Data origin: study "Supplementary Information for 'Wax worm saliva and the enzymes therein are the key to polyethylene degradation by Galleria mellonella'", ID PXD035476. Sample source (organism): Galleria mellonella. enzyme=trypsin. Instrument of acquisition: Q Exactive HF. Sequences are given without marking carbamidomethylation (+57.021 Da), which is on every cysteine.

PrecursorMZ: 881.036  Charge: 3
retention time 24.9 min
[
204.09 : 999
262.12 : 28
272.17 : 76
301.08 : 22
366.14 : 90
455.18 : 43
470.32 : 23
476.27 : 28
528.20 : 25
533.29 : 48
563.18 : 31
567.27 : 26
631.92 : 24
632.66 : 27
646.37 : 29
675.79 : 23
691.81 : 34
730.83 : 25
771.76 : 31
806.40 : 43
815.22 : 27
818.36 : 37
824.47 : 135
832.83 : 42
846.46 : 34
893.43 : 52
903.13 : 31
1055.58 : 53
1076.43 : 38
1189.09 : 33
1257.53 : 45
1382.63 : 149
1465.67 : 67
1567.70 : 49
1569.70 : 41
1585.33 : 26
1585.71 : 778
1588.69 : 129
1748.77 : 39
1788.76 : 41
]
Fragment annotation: -
Best match: not identified